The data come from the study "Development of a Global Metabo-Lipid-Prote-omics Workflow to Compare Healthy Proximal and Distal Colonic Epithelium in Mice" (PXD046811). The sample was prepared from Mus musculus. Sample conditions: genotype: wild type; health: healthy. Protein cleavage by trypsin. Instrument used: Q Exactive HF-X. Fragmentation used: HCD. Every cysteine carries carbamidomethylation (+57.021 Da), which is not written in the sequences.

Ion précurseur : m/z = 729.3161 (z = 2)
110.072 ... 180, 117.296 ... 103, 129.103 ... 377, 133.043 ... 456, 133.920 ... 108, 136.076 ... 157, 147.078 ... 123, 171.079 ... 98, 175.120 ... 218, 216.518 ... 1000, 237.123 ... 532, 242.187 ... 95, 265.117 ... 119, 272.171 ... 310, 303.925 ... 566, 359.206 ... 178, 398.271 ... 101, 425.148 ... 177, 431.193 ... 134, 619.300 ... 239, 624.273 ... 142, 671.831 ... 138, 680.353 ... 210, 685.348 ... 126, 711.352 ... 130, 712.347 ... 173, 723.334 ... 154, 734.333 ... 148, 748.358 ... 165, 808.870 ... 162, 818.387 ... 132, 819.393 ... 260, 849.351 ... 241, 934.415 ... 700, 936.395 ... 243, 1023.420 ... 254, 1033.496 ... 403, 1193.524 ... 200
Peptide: TYCVDATQETNR
Assignment confidence: probable, 90%
Theoretical neutral mass: 1456.6253 Da; Error: -5.2 ppm; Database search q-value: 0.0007; Residues the ladder does not order: T1-Y2, T7-N11
Fragment assignments: {"imm. C(cam)": 133.04, "imm. Y": 136.08, "y1": 175.12, "a2": 237.12, "b2": 265.12, "b3": 425.15, "y6": 748.36, "y7": 819.39, "y8": 934.42, "y9": 1033.50, "y10": 1193.52}